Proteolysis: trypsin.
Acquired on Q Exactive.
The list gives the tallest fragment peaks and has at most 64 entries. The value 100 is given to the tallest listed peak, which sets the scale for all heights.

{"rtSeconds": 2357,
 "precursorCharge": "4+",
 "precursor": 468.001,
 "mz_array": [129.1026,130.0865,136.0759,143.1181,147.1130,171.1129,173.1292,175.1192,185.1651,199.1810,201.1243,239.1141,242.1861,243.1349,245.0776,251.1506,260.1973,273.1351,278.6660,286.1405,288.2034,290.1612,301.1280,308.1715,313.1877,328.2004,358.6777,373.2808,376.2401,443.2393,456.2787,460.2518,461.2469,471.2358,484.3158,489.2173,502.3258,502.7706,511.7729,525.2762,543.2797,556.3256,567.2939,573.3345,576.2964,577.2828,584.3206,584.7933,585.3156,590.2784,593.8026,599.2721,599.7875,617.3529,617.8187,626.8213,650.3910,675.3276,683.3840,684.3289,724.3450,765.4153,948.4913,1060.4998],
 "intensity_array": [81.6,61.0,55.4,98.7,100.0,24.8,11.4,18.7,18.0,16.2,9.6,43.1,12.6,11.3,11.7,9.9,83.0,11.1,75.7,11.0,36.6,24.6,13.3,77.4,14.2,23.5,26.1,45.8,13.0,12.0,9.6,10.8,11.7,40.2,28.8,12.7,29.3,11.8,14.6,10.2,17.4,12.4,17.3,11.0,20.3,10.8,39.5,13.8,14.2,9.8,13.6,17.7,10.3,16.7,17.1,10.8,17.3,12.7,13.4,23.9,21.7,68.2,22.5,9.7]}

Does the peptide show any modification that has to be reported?
None.

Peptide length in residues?
Its length is 16 residues.

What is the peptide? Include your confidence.
  GLHYLVTHTETDELLK [secure]

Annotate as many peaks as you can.
y_1-H2O 129.1026
y_1-NH3 130.0865
immonium Y 136.0759
a_2 143.1181
y_1 147.1130
b_2 171.1129
int(VT-CO) 173.1292
int(VT) 201.1243
int(TH) 239.1141
y_2-H2O 242.1861
int(EL) 243.1349
int(DE) 245.0776
int(LH) 251.1506
y_2 260.1973
int(HY-CO) 273.1351
b_3-H2O 290.1612
int(HY) 301.1280
b_3 308.1715
y_3 373.2808
a_4 443.2393
b_8++ 461.2469
b_4 471.2358
y_4-H2O 484.3158
y_4 502.3258
b_9-H2O++ 502.7706
b_9++ 511.7729
y_9++ 543.2797
a_5 556.3256
b_10-H2O++ 567.2939
b_10++ 576.2964
b_5 584.3206
y_10-H2O++ 584.7933
y_10++ 593.8026
y_5 617.3529
b_11-H2O++ 617.8187
b_11++ 626.8213
b_12-H2O++ 675.3276
b_6 683.3840
b_12++ 684.3289
y_8 948.4913

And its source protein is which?
Type VI secretion system contractile sheath large subunit (CO711_28805, A0ABN5D4S3, Burkholderia cepacia), residues 102 to 117 (other genes whose proteins hold it: 5).

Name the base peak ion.
That's y_1 at m/z 147.1130, in other words the last residue (K), charge 1+.

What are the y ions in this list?
y1, y2, y3, y4, y5, y8, y9 and y10.